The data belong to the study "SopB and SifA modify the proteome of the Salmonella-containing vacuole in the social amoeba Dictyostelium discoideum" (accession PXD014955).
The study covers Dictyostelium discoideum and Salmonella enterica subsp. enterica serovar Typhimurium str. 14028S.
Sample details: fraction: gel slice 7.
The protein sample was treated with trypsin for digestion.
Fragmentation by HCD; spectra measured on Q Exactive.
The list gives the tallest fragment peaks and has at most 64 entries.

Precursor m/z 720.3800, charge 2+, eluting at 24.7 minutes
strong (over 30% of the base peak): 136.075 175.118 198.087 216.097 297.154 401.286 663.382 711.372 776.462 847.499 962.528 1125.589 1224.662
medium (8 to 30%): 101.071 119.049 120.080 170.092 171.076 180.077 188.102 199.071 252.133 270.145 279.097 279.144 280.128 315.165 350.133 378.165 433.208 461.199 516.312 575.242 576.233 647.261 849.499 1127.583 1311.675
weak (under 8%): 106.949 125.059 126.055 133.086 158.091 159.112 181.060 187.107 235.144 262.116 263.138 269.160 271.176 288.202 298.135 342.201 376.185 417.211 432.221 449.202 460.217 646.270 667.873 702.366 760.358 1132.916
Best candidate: QSVYDAIFDLIR, high
PTMs: none; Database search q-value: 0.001; Species: Dictyostelium discoideum; Observed mass: 1438.745 Da; Stretches of unproven order: Q1-S2
Identified fragments: {"136.075": "immonium Y", "847.499": "y7", "1125.589": "y9", "962.528": "y8", "663.382": "y5", "198.087": "b2-H2O", "401.286": "y3", "711.372": "parent-H2O++", "776.462": "y6", "297.154": "b3-H2O", "216.097": "b2", "175.118": "y1", "1224.662": "y10", "315.165": "b3", "576.233": "b5-NH3", "279.097": "internal YD", "188.102": "a2", "516.312": "y4", "575.242": "b5-H2O", "101.071": "a1", "378.165": "internal VYD", "350.133": "internal YDA", "199.071": "b2-NH3", "647.261": "b6-NH3", "120.080": "immonium F", "461.199": "b4-NH3", "298.135": "b3-NH3", "288.202": "y2", "159.112": "internal SV-CO", "376.185": "internal IFD", "342.201": "internal DLI", "235.144": "internal VY-CO", "271.176": "y2-NH3", "449.202": "internal VYDA", "158.091": "y1-NH3", "263.138": "internal VY", "187.107": "internal SV", "460.217": "b4-H2O"}